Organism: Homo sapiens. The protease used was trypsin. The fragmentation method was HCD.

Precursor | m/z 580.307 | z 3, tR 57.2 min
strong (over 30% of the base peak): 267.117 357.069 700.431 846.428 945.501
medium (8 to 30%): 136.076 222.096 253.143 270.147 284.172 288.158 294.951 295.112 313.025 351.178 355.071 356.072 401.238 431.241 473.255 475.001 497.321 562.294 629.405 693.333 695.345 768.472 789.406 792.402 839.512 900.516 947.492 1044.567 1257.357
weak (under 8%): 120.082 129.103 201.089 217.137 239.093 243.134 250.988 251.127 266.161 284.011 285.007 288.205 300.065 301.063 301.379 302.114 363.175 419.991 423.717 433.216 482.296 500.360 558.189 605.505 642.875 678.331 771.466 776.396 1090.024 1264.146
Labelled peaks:
120.08	immonium F
129.10	y1-H2O
136.08	immonium Y
266.16	y2-H2O
267.12	a2
270.15	internal-SSI-H2O
284.17	y2
288.16	internal-SSI
295.11	b2
401.24	internal-SSIL
423.72	y8++
431.24	y3
473.26	y9++
695.35	b6
776.40	b7-H2O
789.41	y7
846.43	y8
945.50	y9
1044.57	y10
Peptide candidates:
#1 MYSSILVVGGGLMFHK | 90%
Theoretical neutral mass: 1737.8946 Da | Bond coverage: 7 of 15 | Species: Homo sapiens | Neutral mass: 1737.899 Da | Order taken from the database: M1-Y2, S3-L6, G10-M13, H15-K16